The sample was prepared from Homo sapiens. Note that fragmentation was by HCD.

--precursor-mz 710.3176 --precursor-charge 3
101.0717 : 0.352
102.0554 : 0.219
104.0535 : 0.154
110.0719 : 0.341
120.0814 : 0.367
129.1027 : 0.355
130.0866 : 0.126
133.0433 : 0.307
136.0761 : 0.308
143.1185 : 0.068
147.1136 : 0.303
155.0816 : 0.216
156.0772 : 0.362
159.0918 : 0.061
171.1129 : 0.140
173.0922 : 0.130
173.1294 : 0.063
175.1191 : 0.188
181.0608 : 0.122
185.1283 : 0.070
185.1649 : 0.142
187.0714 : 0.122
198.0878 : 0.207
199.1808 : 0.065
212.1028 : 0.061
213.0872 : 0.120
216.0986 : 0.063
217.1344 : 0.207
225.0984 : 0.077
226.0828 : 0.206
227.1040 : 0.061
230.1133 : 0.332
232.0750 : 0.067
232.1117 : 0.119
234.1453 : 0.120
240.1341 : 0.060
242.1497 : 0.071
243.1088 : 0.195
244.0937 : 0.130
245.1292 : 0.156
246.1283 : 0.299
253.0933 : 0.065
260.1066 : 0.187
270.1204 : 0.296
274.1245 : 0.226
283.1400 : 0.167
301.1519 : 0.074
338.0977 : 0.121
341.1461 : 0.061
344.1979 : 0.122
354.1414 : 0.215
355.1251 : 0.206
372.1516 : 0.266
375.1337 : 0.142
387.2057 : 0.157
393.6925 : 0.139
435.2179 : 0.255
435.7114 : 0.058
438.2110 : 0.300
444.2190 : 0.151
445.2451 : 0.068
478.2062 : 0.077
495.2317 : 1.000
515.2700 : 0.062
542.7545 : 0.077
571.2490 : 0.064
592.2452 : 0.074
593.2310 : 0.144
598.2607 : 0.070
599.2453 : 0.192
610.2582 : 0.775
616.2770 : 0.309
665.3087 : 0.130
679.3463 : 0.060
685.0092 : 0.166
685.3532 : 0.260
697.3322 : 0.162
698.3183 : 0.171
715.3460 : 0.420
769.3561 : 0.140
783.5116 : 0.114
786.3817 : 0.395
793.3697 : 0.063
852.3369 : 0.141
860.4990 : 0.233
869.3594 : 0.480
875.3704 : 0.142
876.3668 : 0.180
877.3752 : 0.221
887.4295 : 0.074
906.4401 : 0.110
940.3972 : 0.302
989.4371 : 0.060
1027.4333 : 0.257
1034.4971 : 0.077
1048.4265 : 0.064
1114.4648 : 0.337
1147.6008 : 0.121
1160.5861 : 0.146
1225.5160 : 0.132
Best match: QNEPFVATQSSAC(+57.02)VDGPANH
Match confidence: 0.99
PTMs: carbamidomethylation on C13
Calculated mass: 2127.9280 Da
Source protein: Potassium channel subfamily K member 1 (KCNK1, O00180)
Position in protein: 317-336
Taxon: Homo sapiens
Measured neutral mass: 2127.931 Da
Peak labels: a1 at 101.07, immonium E at 102.06, immonium H at 110.07, immonium F at 120.08, immonium C(cam) at 133.04, int(VA-28) at 143.12, int(GP) at 155.08, y1 at 156.08, int(VA) at 171.11, int(AT) at 173.09, int(QS-18) at 198.09, int(TQ-18) at 212.10, int(QS) at 216.10, int(PF-28) at 217.13, b2-18 at 225.10, b2-17 at 226.08, int(EP) at 227.10, int(TQ) at 230.11, int(AC(+57.02)) at 232.08, int(C(+57.02)V-28) at 232.11, b2 at 243.11, int(NE) at 244.09, int(PF) at 245.13, y2-17 at 253.09, int(C(+57.02)V) at 260.11, y2 at 270.12, int(PAN) at 283.14, int(ATQ) at 301.15, int(NEP) at 341.15, int(PFV) at 344.20, b3-18 at 354.14, b3-17 at 355.13, b3 at 372.15, int(C(+57.02)VD) at 375.13, y4 at 438.21, y5-17 at 478.21, y5 at 495.23, y6-18 at 592.25, y6-17 at 593.23, b5-18 at 598.26, b5-17 at 599.25, y6 at 610.26, b5 at 616.28, b6-18 at 697.33, b6-17 at 698.32, b6 at 715.35, b7-17 at 769.36, b7 at 786.38, y8-17 at 852.34, y8 at 869.36, b8 at 887.43, y9 at 940.40, y10 at 1027.43, y11 at 1114.46